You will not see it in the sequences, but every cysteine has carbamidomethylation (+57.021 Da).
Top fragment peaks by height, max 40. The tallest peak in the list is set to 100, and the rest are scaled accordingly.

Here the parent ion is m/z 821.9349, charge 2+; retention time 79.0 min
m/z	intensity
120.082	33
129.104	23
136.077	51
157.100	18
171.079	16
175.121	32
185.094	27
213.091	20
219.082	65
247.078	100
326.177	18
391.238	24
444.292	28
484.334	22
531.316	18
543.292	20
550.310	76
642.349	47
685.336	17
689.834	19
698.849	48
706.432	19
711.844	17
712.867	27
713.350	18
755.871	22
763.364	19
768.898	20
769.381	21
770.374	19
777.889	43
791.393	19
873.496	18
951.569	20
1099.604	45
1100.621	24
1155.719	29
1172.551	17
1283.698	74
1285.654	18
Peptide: DMLPSPEQTLSPLSK
Confidence in the match: highly likely, 90%
PTMs: none; From protein: Cordon-bleu protein-like 1 (COBLL1, Q53SF7); Species: Homo sapiens; Precursor neutral mass: 1641.855 Da; Order taken from the database: D1-M2, P4-S5, P6-E7, Q8-L10, P12-K15
Assigned peaks: 129.104 y1-18; 219.082 a2; 247.078 b2; 444.292 y4; 531.316 y5; 550.310 y10^2; 642.349 y12^2; 873.496 y8; 1099.604 y10; 1283.698 y12

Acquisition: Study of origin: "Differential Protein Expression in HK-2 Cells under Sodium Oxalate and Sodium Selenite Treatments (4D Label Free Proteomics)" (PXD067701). Sample organism: Homo sapiens. The sample: strain: HK-2; material: cells; treatment: sodium oxalate. Digestion protease: trypsin. The spectra come from Q Exactive, and fragmentation was by HCD.